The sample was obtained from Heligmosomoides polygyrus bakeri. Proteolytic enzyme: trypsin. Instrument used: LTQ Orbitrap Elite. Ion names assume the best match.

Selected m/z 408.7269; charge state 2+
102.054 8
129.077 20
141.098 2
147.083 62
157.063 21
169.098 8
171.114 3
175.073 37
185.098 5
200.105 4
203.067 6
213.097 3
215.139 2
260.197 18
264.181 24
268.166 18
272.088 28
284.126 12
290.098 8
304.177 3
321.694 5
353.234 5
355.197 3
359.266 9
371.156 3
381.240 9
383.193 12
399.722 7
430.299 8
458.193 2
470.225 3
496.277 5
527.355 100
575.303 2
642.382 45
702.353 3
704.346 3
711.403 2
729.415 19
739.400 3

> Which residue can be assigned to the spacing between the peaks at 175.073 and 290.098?
A residue mass of 115.027, that of aspartate (D), matches the observed gap of 115.025.

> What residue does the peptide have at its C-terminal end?
It is lysine (K).

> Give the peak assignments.
157.06: b2-H2O, 169.10: internal-PA, 171.11: internal-AV, 175.07: b2, 203.07: internal-SD, 260.20: y2, 264.18: y5++, 268.17: internal-PAV, 272.09: b3-H2O, 284.13: internal-DPA, 290.10: b3, 321.69: y6++, 359.27: y3, 371.16: internal-SDPA, 383.19: internal-DPAV, 399.72: prec-H2O++, 430.30: y4, 458.19: b5, 527.36: y5, 642.38: y6, 711.40: y7-H2O, 729.42: y7

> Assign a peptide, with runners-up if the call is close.
  SSDPAVLK (confidence 99%)

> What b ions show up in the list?
b2, b3 and b5.

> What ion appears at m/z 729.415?
What appears at m/z 729.415 is y7, namely the last 7 residues (SDPAVLK), charge 1+.

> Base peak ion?
m/z 527.355, ion y5, the last 5 residues (PAVLK), charge 1+.

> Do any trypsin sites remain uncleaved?
Missed sites: 0.